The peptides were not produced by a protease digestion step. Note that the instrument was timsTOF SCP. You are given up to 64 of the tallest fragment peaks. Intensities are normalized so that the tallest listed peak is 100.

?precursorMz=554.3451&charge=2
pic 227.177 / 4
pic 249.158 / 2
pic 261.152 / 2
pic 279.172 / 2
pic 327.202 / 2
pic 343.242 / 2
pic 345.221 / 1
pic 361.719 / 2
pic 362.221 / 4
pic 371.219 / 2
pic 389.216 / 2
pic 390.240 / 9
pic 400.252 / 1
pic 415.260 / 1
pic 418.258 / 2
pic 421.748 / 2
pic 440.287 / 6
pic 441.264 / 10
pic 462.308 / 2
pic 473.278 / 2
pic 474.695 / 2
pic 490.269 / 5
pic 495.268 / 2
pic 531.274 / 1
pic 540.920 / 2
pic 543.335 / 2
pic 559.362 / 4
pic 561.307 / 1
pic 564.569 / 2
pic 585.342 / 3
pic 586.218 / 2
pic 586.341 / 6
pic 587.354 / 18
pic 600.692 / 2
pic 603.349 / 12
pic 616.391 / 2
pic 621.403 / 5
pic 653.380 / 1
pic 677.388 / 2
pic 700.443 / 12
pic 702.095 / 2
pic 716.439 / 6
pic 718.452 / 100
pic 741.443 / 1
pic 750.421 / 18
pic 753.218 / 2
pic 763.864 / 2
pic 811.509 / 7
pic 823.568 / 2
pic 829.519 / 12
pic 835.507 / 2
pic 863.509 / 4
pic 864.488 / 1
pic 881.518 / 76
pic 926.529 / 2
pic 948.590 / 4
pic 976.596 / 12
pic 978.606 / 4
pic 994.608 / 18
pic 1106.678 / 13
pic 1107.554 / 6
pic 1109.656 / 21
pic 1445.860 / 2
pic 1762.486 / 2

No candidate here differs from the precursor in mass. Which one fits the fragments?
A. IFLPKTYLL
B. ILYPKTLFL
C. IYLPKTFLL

Answer: B
How many b and y ions does each candidate match? 5 for A, 12 for B and 7 for C.

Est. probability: 0.99
Labelled peaks: 227.177: b2+ | 279.172: y2+ | 327.202: internal PKT | 343.242: internal KTL | 389.216: internal YPK | 390.240: b3+ | 415.260: b7++ | 440.287: internal PKTL | 441.264: y7++ | 490.269: internal YPKT | 587.354: internal PKTLF | 621.403: y5+ | 700.443: y6-H2O+ | 716.439: b6+ | 718.452: y6+ | 811.509: b7-H2O+ | 829.519: b7+ | 863.509: y7-H2O+ | 864.488: y7-NH3+ | 881.518: y7+ | 948.590: a8+ | 976.596: b8+ | 994.608: y8+